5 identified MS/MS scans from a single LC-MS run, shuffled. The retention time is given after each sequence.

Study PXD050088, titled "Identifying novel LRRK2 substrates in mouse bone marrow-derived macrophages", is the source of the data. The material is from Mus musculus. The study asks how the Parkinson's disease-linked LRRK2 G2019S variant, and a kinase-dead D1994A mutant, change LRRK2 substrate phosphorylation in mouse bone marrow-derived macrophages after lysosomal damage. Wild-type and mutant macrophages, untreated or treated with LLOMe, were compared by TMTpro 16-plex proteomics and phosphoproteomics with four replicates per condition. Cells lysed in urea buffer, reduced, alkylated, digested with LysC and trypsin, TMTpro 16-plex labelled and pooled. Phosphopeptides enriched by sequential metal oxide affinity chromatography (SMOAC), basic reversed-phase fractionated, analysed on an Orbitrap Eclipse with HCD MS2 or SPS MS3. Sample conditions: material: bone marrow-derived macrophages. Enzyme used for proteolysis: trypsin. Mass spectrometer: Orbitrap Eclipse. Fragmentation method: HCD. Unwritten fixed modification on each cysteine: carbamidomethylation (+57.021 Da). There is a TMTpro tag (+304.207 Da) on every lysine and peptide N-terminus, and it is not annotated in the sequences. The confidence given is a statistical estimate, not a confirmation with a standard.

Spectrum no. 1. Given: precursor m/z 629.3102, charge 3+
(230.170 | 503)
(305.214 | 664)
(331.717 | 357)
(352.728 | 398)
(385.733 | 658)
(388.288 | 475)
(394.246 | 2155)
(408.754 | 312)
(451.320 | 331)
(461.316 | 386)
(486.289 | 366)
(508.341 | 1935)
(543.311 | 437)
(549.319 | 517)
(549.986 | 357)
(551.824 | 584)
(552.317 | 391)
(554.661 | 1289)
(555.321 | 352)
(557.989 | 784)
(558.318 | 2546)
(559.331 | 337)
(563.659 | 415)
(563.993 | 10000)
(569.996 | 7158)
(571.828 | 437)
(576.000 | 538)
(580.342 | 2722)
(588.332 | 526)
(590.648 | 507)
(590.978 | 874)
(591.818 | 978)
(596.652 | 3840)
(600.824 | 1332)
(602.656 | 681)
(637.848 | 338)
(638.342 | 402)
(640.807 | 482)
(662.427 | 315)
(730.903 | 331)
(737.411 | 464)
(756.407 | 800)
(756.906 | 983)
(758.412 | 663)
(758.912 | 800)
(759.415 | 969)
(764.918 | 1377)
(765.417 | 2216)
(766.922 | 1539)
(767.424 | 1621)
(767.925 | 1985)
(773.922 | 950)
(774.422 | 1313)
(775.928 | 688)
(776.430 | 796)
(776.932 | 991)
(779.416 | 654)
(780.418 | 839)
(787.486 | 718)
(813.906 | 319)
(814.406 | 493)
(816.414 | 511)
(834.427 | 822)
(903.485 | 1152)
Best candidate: RSRT[+79.9663]PS[+79.9663]NDGK - fairly high, 95%
Matched peaks:
(230.170 | 503) [unassigned]
(305.214 | 664) [tag ion]
(331.717 | 357) [unassigned]
(352.728 | 398) [b3++]
(385.733 | 658) [unassigned]
(388.288 | 475) [unassigned]
(394.246 | 2155) [b4-H3PO4++]
(408.754 | 312) [unassigned]
(451.320 | 331) [y1]
(461.316 | 386) [b1]
(486.289 | 366) [unassigned]
(508.341 | 1935) [y2]
(543.311 | 437) [unassigned]
(549.319 | 517) [unassigned]
(549.986 | 357) [unassigned]
(551.824 | 584) [unassigned]
(552.317 | 391) [unassigned]
(554.661 | 1289) [unassigned]
(555.321 | 352) [unassigned]
(557.989 | 784) [unassigned]
(558.318 | 2546) [unassigned]
(559.331 | 337) [unassigned]
(563.659 | 415) [unassigned]
(563.993 | 10000) [unassigned]
(569.996 | 7158) [unassigned]
(571.828 | 437) [unassigned]
(576.000 | 538) [unassigned]
(580.342 | 2722) [unassigned]
(588.332 | 526) [unassigned]
(590.648 | 507) [unassigned]
(590.978 | 874) [unassigned]
(591.818 | 978) [unassigned]
(596.652 | 3840) [precursor-H3PO4+++]
(600.824 | 1332) [unassigned]
(602.656 | 681) [unassigned]
(637.848 | 338) [unassigned]
(638.342 | 402) [unassigned]
(640.807 | 482) [b8-H3PO4++]
(662.427 | 315) [unassigned]
(730.903 | 331) [unassigned]
(737.411 | 464) [y4]
(756.407 | 800) [unassigned]
(756.906 | 983) [unassigned]
(758.412 | 663) [unassigned]
(758.912 | 800) [unassigned]
(759.415 | 969) [unassigned]
(764.918 | 1377) [unassigned]
(765.417 | 2216) [unassigned]
(766.922 | 1539) [unassigned]
(767.424 | 1621) [unassigned]
(767.925 | 1985) [unassigned]
(773.922 | 950) [unassigned]
(774.422 | 1313) [unassigned]
(775.928 | 688) [unassigned]
(776.430 | 796) [unassigned]
(776.932 | 991) [unassigned]
(779.416 | 654) [unassigned]
(780.418 | 839) [unassigned]
(787.486 | 718) [b4-H3PO4]
(813.906 | 319) [unassigned]
(814.406 | 493) [unassigned]
(816.414 | 511) [unassigned]
(834.427 | 822) [unassigned]
(903.485 | 1152) [y6-H3PO4]
Retention time: 22.3 min

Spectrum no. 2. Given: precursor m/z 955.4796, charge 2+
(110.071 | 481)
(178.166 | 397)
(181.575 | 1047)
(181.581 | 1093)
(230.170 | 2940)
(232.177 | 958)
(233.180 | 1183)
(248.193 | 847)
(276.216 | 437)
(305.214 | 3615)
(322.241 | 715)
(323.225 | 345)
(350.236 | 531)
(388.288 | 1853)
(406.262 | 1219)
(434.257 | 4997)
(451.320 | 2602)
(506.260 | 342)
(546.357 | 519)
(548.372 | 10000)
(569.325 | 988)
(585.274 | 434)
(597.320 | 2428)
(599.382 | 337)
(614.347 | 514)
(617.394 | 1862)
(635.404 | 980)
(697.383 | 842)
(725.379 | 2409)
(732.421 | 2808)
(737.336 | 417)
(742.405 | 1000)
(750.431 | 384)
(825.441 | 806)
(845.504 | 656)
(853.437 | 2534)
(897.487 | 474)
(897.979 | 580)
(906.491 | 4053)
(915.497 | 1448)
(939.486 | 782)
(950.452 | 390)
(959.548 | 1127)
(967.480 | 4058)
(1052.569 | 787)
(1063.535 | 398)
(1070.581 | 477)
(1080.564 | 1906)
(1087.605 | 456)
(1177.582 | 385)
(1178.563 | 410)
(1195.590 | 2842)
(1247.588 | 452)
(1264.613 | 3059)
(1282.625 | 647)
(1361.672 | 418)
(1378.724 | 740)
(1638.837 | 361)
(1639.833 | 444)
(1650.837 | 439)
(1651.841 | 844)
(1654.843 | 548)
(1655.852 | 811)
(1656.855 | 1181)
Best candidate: EYQQNIDS[+79.9663]PK - high, 99%
Matched peaks:
(110.071 | 481) [unassigned]
(178.166 | 397) [unassigned]
(181.575 | 1047) [unassigned]
(181.581 | 1093) [unassigned]
(230.170 | 2940) [unassigned]
(232.177 | 958) [unassigned]
(233.180 | 1183) [unassigned]
(248.193 | 847) [unassigned]
(276.216 | 437) [unassigned]
(305.214 | 3615) [tag ion]
(322.241 | 715) [unassigned]
(323.225 | 345) [unassigned]
(350.236 | 531) [unassigned]
(388.288 | 1853) [unassigned]
(406.262 | 1219) [a1]
(434.257 | 4997) [b1]
(451.320 | 2602) [y1]
(506.260 | 342) [unassigned]
(546.357 | 519) [unassigned]
(548.372 | 10000) [y2]
(569.325 | 988) [a2]
(585.274 | 434) [unassigned]
(597.320 | 2428) [b2]
(599.382 | 337) [unassigned]
(614.347 | 514) [unassigned]
(617.394 | 1862) [y3-H3PO4]
(635.404 | 980) [unassigned]
(697.383 | 842) [a3]
(725.379 | 2409) [b3]
(732.421 | 2808) [y4-H3PO4]
(737.336 | 417) [unassigned]
(742.405 | 1000) [unassigned]
(750.431 | 384) [unassigned]
(825.441 | 806) [a4]
(845.504 | 656) [y5-H3PO4]
(853.437 | 2534) [b4]
(897.487 | 474) [unassigned]
(897.979 | 580) [unassigned]
(906.491 | 4053) [precursor-H3PO4++]
(915.497 | 1448) [unassigned]
(939.486 | 782) [a5]
(950.452 | 390) [b5-NH3]
(959.548 | 1127) [y6-H3PO4]
(967.480 | 4058) [b5]
(1052.569 | 787) [a6]
(1063.535 | 398) [b6-NH3]
(1070.581 | 477) [unassigned]
(1080.564 | 1906) [b6]
(1087.605 | 456) [y7-H3PO4]
(1177.582 | 385) [b7-H2O]
(1178.563 | 410) [b7-NH3]
(1195.590 | 2842) [b7]
(1247.588 | 452) [unassigned]
(1264.613 | 3059) [b8-H3PO4]
(1282.625 | 647) [unassigned]
(1361.672 | 418) [b9-H3PO4]
(1378.724 | 740) [y9-H3PO4]
(1638.837 | 361) [unassigned]
(1639.833 | 444) [unassigned]
(1650.837 | 439) [unassigned]
(1651.841 | 844) [unassigned]
(1654.843 | 548) [unassigned]
(1655.852 | 811) [unassigned]
(1656.855 | 1181) [unassigned]
Retention time: 60.6 min

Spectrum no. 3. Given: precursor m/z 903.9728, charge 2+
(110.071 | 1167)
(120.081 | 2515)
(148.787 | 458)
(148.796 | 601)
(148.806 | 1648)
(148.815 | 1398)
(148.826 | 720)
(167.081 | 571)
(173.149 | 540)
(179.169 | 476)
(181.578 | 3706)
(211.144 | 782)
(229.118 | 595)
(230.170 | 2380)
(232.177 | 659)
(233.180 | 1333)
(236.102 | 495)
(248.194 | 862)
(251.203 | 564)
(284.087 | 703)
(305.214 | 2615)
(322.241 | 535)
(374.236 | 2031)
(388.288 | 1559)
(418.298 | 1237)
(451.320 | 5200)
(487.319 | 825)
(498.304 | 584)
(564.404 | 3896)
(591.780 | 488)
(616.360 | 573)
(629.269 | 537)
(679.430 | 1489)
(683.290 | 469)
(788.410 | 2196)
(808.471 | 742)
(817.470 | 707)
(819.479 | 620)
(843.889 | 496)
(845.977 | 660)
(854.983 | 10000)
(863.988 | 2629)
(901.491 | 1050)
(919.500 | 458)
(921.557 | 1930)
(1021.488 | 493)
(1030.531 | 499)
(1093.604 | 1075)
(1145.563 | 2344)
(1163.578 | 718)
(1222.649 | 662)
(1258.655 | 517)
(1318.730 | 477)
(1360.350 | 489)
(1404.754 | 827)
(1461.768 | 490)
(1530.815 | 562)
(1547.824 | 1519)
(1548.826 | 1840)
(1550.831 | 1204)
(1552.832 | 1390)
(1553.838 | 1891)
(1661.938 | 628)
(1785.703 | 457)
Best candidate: S[+79.9663]LEGDLEDLK - high, 99%
Matched peaks:
(110.071 | 1167) [unassigned]
(120.081 | 2515) [unassigned]
(148.787 | 458) [unassigned]
(148.796 | 601) [unassigned]
(148.806 | 1648) [unassigned]
(148.815 | 1398) [unassigned]
(148.826 | 720) [unassigned]
(167.081 | 571) [unassigned]
(173.149 | 540) [unassigned]
(179.169 | 476) [unassigned]
(181.578 | 3706) [unassigned]
(211.144 | 782) [unassigned]
(229.118 | 595) [unassigned]
(230.170 | 2380) [unassigned]
(232.177 | 659) [unassigned]
(233.180 | 1333) [unassigned]
(236.102 | 495) [unassigned]
(248.194 | 862) [unassigned]
(251.203 | 564) [unassigned]
(284.087 | 703) [unassigned]
(305.214 | 2615) [tag ion]
(322.241 | 535) [unassigned]
(374.236 | 2031) [unassigned]
(388.288 | 1559) [unassigned]
(418.298 | 1237) [unassigned]
(451.320 | 5200) [y1]
(487.319 | 825) [b2-H3PO4]
(498.304 | 584) [unassigned]
(564.404 | 3896) [y2]
(591.780 | 488) [unassigned]
(616.360 | 573) [b3-H3PO4]
(629.269 | 537) [unassigned]
(679.430 | 1489) [y3]
(683.290 | 469) [unassigned]
(788.410 | 2196) [b5-H3PO4]
(808.471 | 742) [y4]
(817.470 | 707) [unassigned]
(819.479 | 620) [unassigned]
(843.889 | 496) [unassigned]
(845.977 | 660) [unassigned]
(854.983 | 10000) [precursor-H3PO4++]
(863.988 | 2629) [unassigned]
(901.491 | 1050) [b6-H3PO4]
(919.500 | 458) [unassigned]
(921.557 | 1930) [y5]
(1021.488 | 493) [unassigned]
(1030.531 | 499) [b7-H3PO4]
(1093.604 | 1075) [y7]
(1145.563 | 2344) [b8-H3PO4]
(1163.578 | 718) [unassigned]
(1222.649 | 662) [y8]
(1258.655 | 517) [b9-H3PO4]
(1318.730 | 477) [unassigned]
(1360.350 | 489) [unassigned]
(1404.754 | 827) [unassigned]
(1461.768 | 490) [unassigned]
(1530.815 | 562) [unassigned]
(1547.824 | 1519) [unassigned]
(1548.826 | 1840) [unassigned]
(1550.831 | 1204) [unassigned]
(1552.832 | 1390) [unassigned]
(1553.838 | 1891) [unassigned]
(1661.938 | 628) [unassigned]
(1785.703 | 457) [unassigned]
Retention time: 124.0 min

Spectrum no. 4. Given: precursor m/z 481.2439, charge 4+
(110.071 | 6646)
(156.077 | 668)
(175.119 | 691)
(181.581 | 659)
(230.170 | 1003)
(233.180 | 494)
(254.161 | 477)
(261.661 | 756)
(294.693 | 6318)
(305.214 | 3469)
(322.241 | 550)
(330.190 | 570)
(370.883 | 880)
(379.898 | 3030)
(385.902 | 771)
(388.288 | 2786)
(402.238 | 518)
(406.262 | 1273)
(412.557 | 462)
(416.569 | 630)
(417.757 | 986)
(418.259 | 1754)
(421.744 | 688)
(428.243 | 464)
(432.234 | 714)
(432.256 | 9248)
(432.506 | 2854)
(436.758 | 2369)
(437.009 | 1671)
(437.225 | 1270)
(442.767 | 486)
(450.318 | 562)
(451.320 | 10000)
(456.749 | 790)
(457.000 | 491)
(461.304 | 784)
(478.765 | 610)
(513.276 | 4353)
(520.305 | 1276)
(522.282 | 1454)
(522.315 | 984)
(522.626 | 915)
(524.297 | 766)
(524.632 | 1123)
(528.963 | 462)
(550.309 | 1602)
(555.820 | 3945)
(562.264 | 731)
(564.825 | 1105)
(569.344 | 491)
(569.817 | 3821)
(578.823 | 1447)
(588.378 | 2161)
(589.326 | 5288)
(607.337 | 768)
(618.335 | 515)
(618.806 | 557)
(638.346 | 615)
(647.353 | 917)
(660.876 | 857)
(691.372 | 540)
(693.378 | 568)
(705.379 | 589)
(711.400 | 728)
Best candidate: TNS[+79.9663]PRNS[+79.9663]IHK - high, 99%
Matched peaks:
(110.071 | 6646) [immonium H]
(156.077 | 668) [unassigned]
(175.119 | 691) [unassigned]
(181.581 | 659) [unassigned]
(230.170 | 1003) [unassigned]
(233.180 | 494) [unassigned]
(254.161 | 477) [unassigned]
(261.661 | 756) [unassigned]
(294.693 | 6318) [y2++]
(305.214 | 3469) [tag ion]
(322.241 | 550) [unassigned]
(330.190 | 570) [unassigned]
(370.883 | 880) [unassigned]
(379.898 | 3030) [unassigned]
(385.902 | 771) [unassigned]
(388.288 | 2786) [unassigned]
(402.238 | 518) [unassigned]
(406.262 | 1273) [b1]
(412.557 | 462) [y7+++]
(416.569 | 630) [unassigned]
(417.757 | 986) [unassigned]
(418.259 | 1754) [unassigned]
(421.744 | 688) [b5-H3PO4++]
(428.243 | 464) [unassigned]
(432.234 | 714) [unassigned]
(432.256 | 9248) [unassigned]
(432.506 | 2854) [unassigned]
(436.758 | 2369) [unassigned]
(437.009 | 1671) [unassigned]
(437.225 | 1270) [unassigned]
(442.767 | 486) [y5-H3PO4++]
(450.318 | 562) [unassigned]
(451.320 | 10000) [y1]
(456.749 | 790) [precursor-H3PO4++++]
(457.000 | 491) [precursor-H3PO4++++ isotope]
(461.304 | 784) [unassigned]
(478.765 | 610) [b6-H3PO4++]
(513.276 | 4353) [unassigned]
(520.305 | 1276) [b2]
(522.282 | 1454) [unassigned]
(522.315 | 984) [unassigned]
(522.626 | 915) [unassigned]
(524.297 | 766) [unassigned]
(524.632 | 1123) [unassigned]
(528.963 | 462) [unassigned]
(550.309 | 1602) [unassigned]
(555.820 | 3945) [unassigned]
(562.264 | 731) [b7-H3PO4++]
(564.825 | 1105) [unassigned]
(569.344 | 491) [y7-H3PO4++]
(569.817 | 3821) [unassigned]
(578.823 | 1447) [unassigned]
(588.378 | 2161) [y2]
(589.326 | 5288) [b3-H3PO4]
(607.337 | 768) [unassigned]
(618.335 | 515) [y7++]
(618.806 | 557) [b8-H3PO4++]
(638.346 | 615) [unassigned]
(647.353 | 917) [unassigned]
(660.876 | 857) [unassigned]
(691.372 | 540) [unassigned]
(693.378 | 568) [unassigned]
(705.379 | 589) [unassigned]
(711.400 | 728) [unassigned]
Retention time: 30.9 min

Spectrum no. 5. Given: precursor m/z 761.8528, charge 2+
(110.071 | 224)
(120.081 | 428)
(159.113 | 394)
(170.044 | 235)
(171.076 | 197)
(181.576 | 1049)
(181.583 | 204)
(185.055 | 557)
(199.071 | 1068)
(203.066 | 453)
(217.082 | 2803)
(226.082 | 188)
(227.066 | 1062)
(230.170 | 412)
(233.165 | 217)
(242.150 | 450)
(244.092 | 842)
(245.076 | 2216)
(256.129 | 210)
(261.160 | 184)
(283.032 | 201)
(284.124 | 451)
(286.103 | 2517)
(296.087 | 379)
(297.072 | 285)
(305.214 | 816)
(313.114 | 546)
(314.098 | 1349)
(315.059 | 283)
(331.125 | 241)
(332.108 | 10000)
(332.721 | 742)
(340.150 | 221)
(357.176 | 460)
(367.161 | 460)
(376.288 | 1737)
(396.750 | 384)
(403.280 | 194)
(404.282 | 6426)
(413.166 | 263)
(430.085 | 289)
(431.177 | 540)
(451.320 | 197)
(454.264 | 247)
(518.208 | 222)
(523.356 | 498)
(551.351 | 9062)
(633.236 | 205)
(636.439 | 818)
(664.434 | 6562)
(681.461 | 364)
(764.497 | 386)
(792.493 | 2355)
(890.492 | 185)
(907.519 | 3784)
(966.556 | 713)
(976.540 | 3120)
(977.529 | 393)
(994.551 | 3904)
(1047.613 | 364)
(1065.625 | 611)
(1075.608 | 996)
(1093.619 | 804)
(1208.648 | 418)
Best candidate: VFLQDSVDS[+79.9663]E - high, 99%
Matched peaks:
(110.071 | 224) [unassigned]
(120.081 | 428) [immonium F]
(159.113 | 394) [unassigned]
(170.044 | 235) [unassigned]
(171.076 | 197) [unassigned]
(181.576 | 1049) [unassigned]
(181.583 | 204) [unassigned]
(185.055 | 557) [internal-DS-H2O]
(199.071 | 1068) [unassigned]
(203.066 | 453) [internal-DS]
(217.082 | 2803) [y2-H3PO4]
(226.082 | 188) [unassigned]
(227.066 | 1062) [unassigned]
(230.170 | 412) [unassigned]
(233.165 | 217) [internal-FL-CO]
(242.150 | 450) [internal-LQ]
(244.092 | 842) [internal-QD]
(245.076 | 2216) [unassigned]
(256.129 | 210) [unassigned]
(261.160 | 184) [internal-FL]
(283.032 | 201) [internal-DS[+79.9663]]
(284.124 | 451) [unassigned]
(286.103 | 2517) [unassigned]
(296.087 | 379) [unassigned]
(297.072 | 285) [unassigned]
(305.214 | 816) [tag ion]
(313.114 | 546) [internal-QDS-H2O]
(314.098 | 1349) [unassigned]
(315.059 | 283) [y2]
(331.125 | 241) [internal-QDS]
(332.108 | 10000) [y3-H3PO4]
(332.721 | 742) [unassigned]
(340.150 | 221) [unassigned]
(357.176 | 460) [internal-LQD]
(367.161 | 460) [unassigned]
(376.288 | 1737) [a1]
(396.750 | 384) [unassigned]
(403.280 | 194) [unassigned]
(404.282 | 6426) [b1]
(413.166 | 263) [unassigned]
(430.085 | 289) [y3]
(431.177 | 540) [y4-H3PO4]
(451.320 | 197) [unassigned]
(454.264 | 247) [unassigned]
(518.208 | 222) [y5-H3PO4]
(523.356 | 498) [a2]
(551.351 | 9062) [b2]
(633.236 | 205) [y6-H3PO4]
(636.439 | 818) [a3]
(664.434 | 6562) [b3]
(681.461 | 364) [unassigned]
(764.497 | 386) [a4]
(792.493 | 2355) [b4]
(890.492 | 185) [b5-NH3]
(907.519 | 3784) [b5]
(966.556 | 713) [a6]
(976.540 | 3120) [b6-H2O]
(977.529 | 393) [b6-NH3]
(994.551 | 3904) [b6]
(1047.613 | 364) [unassigned]
(1065.625 | 611) [a7]
(1075.608 | 996) [b7-H2O]
(1093.619 | 804) [b7]
(1208.648 | 418) [b8]
Retention time: 131.0 min